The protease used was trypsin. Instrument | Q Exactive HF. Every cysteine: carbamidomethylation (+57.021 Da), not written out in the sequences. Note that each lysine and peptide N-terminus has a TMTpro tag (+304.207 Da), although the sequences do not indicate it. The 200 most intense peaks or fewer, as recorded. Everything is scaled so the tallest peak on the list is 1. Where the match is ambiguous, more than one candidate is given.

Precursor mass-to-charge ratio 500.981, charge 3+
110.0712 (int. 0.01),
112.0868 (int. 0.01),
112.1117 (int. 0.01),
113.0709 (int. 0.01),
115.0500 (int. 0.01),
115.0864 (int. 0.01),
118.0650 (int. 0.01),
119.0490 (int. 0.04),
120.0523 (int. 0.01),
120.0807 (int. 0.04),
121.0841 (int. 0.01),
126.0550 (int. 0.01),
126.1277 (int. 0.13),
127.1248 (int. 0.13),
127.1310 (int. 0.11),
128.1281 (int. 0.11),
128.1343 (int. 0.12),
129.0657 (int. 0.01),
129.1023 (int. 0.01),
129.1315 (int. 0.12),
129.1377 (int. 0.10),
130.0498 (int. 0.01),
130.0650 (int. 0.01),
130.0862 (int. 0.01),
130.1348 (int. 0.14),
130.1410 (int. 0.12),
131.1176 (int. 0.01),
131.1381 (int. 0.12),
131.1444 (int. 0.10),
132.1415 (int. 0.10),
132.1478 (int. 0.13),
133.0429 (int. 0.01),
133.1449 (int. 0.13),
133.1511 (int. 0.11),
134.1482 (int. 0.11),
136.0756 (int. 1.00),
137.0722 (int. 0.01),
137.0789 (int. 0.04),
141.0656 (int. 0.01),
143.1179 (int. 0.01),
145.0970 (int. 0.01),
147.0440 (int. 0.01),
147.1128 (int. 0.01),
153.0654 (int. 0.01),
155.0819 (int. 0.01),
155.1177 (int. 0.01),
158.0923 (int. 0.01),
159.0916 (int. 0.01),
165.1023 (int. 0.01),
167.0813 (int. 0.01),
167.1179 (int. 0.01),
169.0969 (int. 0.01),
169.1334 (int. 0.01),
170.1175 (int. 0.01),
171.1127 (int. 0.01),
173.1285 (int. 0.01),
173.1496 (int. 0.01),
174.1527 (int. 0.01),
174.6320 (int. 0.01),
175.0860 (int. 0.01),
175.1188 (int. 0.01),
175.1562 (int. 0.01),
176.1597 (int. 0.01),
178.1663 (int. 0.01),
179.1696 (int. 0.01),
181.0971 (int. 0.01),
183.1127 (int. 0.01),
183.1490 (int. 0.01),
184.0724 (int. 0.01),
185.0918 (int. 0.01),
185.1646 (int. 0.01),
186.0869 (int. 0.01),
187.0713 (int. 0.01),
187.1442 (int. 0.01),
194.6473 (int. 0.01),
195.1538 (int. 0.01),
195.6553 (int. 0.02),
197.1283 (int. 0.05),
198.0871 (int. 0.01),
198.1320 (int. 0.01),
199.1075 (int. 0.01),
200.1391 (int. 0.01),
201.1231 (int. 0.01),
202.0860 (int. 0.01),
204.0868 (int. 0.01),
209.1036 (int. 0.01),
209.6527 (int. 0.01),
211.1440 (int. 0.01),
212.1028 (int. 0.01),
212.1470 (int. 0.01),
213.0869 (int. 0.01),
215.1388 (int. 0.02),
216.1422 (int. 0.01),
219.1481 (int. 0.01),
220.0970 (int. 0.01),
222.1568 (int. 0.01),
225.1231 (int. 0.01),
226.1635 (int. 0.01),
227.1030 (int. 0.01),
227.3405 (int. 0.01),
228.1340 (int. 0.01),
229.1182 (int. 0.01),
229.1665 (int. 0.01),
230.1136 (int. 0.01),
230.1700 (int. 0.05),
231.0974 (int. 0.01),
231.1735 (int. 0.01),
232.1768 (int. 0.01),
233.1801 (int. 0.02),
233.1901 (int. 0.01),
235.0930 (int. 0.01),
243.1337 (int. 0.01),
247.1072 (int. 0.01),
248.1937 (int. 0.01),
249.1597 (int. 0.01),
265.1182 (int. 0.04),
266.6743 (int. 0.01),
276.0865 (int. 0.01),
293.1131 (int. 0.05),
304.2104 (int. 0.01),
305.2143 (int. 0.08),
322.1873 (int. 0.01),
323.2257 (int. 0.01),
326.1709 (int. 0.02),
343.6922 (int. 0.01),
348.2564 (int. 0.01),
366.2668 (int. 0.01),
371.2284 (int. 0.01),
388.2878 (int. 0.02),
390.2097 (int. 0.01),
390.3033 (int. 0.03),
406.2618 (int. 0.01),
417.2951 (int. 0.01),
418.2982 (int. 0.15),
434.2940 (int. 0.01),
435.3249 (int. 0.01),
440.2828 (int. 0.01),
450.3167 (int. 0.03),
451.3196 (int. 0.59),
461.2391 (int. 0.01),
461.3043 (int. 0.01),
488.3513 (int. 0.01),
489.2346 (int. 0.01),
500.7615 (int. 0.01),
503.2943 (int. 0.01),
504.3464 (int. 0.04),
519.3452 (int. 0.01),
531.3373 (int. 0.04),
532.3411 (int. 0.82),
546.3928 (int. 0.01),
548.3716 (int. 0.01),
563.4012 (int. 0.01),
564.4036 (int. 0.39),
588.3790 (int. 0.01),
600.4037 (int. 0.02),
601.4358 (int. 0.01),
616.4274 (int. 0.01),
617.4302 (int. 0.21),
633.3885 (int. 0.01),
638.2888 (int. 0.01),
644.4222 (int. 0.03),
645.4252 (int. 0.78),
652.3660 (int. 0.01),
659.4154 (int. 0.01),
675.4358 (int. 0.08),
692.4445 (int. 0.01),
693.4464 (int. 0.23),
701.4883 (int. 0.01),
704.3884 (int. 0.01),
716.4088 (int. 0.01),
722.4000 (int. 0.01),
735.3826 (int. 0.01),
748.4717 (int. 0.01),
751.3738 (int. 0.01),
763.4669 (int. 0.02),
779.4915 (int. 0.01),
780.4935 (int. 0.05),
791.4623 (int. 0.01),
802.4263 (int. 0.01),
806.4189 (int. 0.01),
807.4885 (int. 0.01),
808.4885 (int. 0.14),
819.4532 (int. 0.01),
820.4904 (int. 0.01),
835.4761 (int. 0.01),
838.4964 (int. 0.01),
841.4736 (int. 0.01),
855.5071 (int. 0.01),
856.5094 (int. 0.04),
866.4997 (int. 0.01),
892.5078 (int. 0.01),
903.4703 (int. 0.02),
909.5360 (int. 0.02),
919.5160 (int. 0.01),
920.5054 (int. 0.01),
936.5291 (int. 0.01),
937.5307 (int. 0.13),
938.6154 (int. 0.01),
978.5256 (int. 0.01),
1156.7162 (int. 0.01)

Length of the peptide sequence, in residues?
Number of residues: 7.

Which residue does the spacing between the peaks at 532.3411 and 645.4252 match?
Spacing 113.0841 -> leucine or isoleucine (L/I), residue mass 113.0841.

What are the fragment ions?
y1 +K (451.3196); y1++ (226.1635); y2 +L (564.4036); y3 +E (693.4464); y4 +Y (856.5094); b1 +L (418.2982); b2 +N (532.3411); b3 +L (645.4252); b4 +Y (808.4885); b5 +E (937.5307); y1-NH3 (434.2940); y2-H2O (546.3928); y3-H2O (675.4358); y4-H2O (838.4964); b4-NH3 (791.4623); b5-H2O (919.5160); b5-NH3 (920.5054); a1 (390.3033); a2 (504.3464); a3 (617.4302); a4 (780.4935); a5 (909.5360); int(NL-CO) (200.1391); int(EL-CO) (215.1388); int(EL-H2O) (225.1231); int(NL) (228.1340); int(EL) (243.1337); int(YE-CO) (265.1182); int(YE) (293.1131); imm. Y (136.0756); tag ion (305.2143); tag reporter (126.1277); tag reporter (127.1248); tag reporter (127.1310); tag reporter (128.1281); tag reporter (128.1343); tag reporter (129.1315); tag reporter (129.1377); tag reporter (130.1348); tag reporter (130.1410); tag reporter (131.1381); tag reporter (131.1444); tag reporter (132.1415); tag reporter (132.1478); tag reporter (133.1449); tag reporter (133.1511); tag reporter (134.1482); imm. Y iso1 (137.0789); int(EL-CO) iso1 (216.1422)

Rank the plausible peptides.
{"LNLYELK": 0.99}

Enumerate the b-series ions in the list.
b1, b2, b3, b4 and b5.